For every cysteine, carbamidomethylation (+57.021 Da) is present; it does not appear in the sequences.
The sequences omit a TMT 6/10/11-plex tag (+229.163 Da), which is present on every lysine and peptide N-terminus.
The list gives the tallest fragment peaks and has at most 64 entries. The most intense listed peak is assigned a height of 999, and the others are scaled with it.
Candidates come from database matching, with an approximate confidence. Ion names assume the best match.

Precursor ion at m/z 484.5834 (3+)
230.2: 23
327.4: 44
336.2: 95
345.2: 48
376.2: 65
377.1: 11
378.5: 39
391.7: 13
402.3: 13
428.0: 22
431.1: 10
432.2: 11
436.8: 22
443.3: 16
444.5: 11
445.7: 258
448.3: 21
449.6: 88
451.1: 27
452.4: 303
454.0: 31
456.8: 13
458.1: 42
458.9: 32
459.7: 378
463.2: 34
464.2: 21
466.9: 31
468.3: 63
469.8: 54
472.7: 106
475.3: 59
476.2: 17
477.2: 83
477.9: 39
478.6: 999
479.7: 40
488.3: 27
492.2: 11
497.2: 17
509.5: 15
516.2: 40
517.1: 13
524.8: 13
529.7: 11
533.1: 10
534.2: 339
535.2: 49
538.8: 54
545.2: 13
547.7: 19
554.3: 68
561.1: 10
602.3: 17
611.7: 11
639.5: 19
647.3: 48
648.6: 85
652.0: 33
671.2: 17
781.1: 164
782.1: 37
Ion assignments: 478.6 precursor-H2O(3+); 459.7 b5(2+); 534.2 y3; 781.1 b4; 336.2 y4(2+); 477.2 y2; 554.3 y7(2+); 376.2 y1; 538.8 b7(2+); 535.2 y3 13C; 345.2 b1; 516.2 y3-H2O; 782.1 b4 13C; 652.0 b3; 488.3 b6(2+); 517.1 y3-H2O 13C; 377.1 y1 13C
Interpretation: DFCEHGTK [almost certain]
Modifications: only the fixed ones
Molecular formula: C57[13C]8H100N14[15N]2O19S
Monoisotopic mass: 1450.7280 Da
Explained intensity: 58%
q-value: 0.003
Taxon: Mus musculus
Order not shown by the fragments: F2-C3

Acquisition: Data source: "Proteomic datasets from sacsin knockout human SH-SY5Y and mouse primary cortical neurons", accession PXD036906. The sample was taken from Mus musculus. Digestion of the proteins employed trypsin. MS/MS fragmentation: CID. Fragments were measured at unit resolution, so match them within 0.5 m/z.